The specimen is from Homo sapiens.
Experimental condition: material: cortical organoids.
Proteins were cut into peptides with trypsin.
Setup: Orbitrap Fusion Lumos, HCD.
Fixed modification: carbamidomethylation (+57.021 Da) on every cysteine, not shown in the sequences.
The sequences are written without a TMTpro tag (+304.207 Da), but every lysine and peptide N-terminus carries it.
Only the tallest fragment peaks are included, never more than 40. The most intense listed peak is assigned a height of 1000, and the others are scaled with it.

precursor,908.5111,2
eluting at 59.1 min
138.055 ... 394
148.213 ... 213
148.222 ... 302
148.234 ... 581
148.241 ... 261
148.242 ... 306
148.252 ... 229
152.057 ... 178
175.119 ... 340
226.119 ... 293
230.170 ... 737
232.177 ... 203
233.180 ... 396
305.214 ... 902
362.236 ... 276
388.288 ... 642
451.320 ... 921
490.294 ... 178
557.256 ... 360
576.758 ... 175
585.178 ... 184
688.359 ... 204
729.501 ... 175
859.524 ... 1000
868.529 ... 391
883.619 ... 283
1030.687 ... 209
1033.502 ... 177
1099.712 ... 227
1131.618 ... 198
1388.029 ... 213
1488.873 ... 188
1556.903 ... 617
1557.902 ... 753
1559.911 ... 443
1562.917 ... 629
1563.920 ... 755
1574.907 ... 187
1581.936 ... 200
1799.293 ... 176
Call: GQES[+79.9663]FKK 99%
Cleavages seen: 5 of 6 | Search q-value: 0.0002 | Species: Homo sapiens | Precursor neutral mass: 1815.008 Da
Fragment ions: 305.214 -> whole tag, 362.236 -> b1+, 451.320 -> y1+, 490.294 -> b2+, 688.359 -> b4-H3PO4+, 859.524 -> precursor-H3PO4++, 883.619 -> y2+, 1030.687 -> y3+, 1099.712 -> y4-H3PO4+